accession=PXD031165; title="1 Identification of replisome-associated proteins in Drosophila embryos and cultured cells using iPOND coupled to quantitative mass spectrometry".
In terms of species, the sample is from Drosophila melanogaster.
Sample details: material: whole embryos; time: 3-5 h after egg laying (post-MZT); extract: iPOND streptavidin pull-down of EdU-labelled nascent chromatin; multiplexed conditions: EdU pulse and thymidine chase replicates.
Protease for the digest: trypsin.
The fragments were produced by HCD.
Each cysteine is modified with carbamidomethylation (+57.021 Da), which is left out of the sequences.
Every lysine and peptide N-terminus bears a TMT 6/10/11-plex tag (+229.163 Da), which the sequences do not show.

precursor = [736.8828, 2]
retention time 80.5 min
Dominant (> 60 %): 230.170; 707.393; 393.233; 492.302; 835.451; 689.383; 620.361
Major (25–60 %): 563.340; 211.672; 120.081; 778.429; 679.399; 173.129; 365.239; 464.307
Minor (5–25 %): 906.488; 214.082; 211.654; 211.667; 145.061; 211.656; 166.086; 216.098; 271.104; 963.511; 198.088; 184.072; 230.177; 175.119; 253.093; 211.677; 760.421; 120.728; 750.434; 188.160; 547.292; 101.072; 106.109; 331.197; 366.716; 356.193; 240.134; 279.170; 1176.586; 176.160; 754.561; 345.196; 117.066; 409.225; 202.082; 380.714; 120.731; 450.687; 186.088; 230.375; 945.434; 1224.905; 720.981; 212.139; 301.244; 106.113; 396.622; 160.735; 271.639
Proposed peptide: YVAGSAGAGSGSLF
Confidence: 0.99
PTMs: only the fixed ones
Precursor mass error: +0.0 ppm
Intensity explained: 68%
Backbone bonds with an ion: 11 of 13
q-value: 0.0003
Neutral mass: 1471.751 Da
Peptide ends: one end was not made by the enzyme
Residues whose order the peaks leave open: S10-S12
Ions assigned: y1 at 166.086; y2 at 279.170; b1 at 393.233; b2 at 492.302; b3 at 563.340; b4 at 620.361; b5 at 707.393; b6 at 778.429; b7 at 835.451; b8 at 906.488; b9 at 963.511; b5-18 at 689.383; b6-18 at 760.421; b12-18 at 1176.586; a1 at 365.239; a2 at 464.307; a5 at 679.399; a6 at 750.434; internal-GS-28 at 117.066; internal-GS at 145.061; internal-GSG-18 at 184.072; internal-GAG at 186.088; internal-AGS-18 at 198.088; internal-GSG at 202.082; internal-AGS at 216.098; immonium F at 120.081; whole tag at 230.170